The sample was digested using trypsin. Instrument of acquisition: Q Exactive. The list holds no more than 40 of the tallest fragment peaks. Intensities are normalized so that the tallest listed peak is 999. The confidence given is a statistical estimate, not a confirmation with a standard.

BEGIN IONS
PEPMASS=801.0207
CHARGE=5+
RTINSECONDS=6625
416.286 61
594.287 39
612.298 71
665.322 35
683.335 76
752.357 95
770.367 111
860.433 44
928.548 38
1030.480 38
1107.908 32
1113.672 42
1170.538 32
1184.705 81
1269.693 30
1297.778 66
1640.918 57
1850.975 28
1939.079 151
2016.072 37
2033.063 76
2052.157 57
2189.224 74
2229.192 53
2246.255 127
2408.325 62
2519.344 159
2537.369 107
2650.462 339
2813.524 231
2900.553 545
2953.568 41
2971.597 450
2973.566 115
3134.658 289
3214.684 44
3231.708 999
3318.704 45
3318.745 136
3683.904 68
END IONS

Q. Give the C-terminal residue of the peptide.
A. Lysine [K].

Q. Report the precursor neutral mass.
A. Neutral mass: 4000.067 Da; formula: (m/z − 1.00728) × 5.

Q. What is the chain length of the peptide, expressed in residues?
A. Peptide length = 38 residues.

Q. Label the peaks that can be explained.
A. 416.286 is y4, 594.287 is b6-H2O, 612.298 is b6, 665.322 is b7-H2O, 683.335 is b7, 752.357 is b8-H2O, 770.367 is b8, 928.548 is y9, 1030.480 is b10, 1113.672 is y11, 1170.538 is b12-H2O, 1184.705 is y12, 1297.778 is y13, 1640.918 is y16, 1939.079 is y19, 2052.157 is y20, 2189.224 is y21, 2246.255 is y22, 2519.344 is y24-H2O, 2537.369 is y24, 2650.462 is y25, 2813.524 is y26, 2900.553 is y27, 2953.568 is y28-H2O, 2971.597 is y28, 3134.658 is y29, 3214.684 is y30-NH3, 3231.708 is y30, 3318.745 is y31, 3683.904 is y35-H2O

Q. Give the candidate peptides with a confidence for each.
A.
* LADPNTASPYASYLQYGHIANIDDIIAGKKPATDLGVK | 99%

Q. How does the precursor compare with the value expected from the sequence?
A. Theory gives m/z 801.0189; the error is then +2.2 ppm.

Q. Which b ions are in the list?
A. b6, b7, b8 and b10.